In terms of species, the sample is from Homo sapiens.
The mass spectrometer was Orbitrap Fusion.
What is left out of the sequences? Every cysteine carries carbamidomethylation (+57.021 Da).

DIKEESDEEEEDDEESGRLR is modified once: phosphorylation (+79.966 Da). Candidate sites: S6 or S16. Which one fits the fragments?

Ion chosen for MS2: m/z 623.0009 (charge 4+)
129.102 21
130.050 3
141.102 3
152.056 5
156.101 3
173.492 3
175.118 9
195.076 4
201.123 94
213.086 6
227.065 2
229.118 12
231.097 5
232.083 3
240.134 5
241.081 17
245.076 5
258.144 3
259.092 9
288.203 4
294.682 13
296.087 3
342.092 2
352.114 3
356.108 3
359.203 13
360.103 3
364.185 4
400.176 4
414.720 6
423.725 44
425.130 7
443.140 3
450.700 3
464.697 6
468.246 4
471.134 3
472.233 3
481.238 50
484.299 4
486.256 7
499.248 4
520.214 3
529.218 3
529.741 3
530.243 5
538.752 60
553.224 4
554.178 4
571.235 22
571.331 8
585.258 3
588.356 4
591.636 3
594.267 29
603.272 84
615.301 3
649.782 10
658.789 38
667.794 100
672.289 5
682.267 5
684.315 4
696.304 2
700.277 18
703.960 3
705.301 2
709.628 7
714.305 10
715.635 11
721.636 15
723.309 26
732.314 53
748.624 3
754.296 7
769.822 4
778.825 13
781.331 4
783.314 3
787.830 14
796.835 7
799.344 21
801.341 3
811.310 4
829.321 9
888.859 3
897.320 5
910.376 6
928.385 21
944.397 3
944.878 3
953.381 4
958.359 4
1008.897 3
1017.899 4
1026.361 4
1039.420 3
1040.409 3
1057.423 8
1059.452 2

When tested against y(9)²⁺ at 538.752, y(10)²⁺ at 603.272 and y(11)²⁺ at 667.794, the placement at S6 holds and the placement at S16 does not. DIKEES[Phospho]DEEEEDDEESGRLR, modified at S6.

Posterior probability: 99%
Peak assignments: 175.118 -> y(1) | 288.203 -> y(2) | 588.356 -> y(5) | 294.682 -> y(5)²⁺ | 359.203 -> y(6)²⁺ | 423.725 -> y(7)²⁺ | 481.238 -> y(8)²⁺ | 538.752 -> y(9)²⁺ | 603.272 -> y(10)²⁺ | 667.794 -> y(11)²⁺ | 732.314 -> y(12)²⁺ | 796.835 -> y(13)²⁺ | 754.296 -> y(18)³⁺ | 229.118 -> b(2) | 486.256 -> b(4) | 615.301 -> b(5) | 897.320 -> b(7) | 1026.361 -> b(8) | 484.299 -> y(4)-NH3 | 571.331 -> y(5)-NH3 | 414.720 -> y(7)-H2O²⁺ | 472.233 -> y(8)-H2O²⁺ | 529.741 -> y(9)-H2O²⁺ | 530.243 -> y(9)-NH3²⁺ | 594.267 -> y(10)-H2O²⁺ | 658.789 -> y(11)-H2O²⁺ | 723.309 -> y(12)-H2O²⁺ | 787.830 -> y(13)-H2O²⁺ | 888.859 -> y(15)-H3PO4²⁺ | 953.381 -> y(16)-H3PO4²⁺ | 1017.899 -> y(17)-H3PO4²⁺ | 468.246 -> b(4)-H2O | 684.315 -> b(6)-H3PO4 | 799.344 -> b(7)-H3PO4 | 400.176 -> b(7)-H3PO4²⁺ | 928.385 -> b(8)-H3PO4 | 464.697 -> b(8)-H3PO4²⁺ | 1057.423 -> b(9)-H3PO4 | 529.218 -> b(9)-H3PO4²⁺ | 201.123 -> a(2) | 227.065 -> internal DE-H2O | 231.097 -> internal EE-CO | 240.134 -> internal KE-H2O | 241.081 -> internal EE-H2O | 245.076 -> internal DE | 258.144 -> internal KE | 259.092 -> internal EE | 342.092 -> internal EDD-H2O | 360.103 -> internal EDD | 554.178 -> internal KEES[Phospho]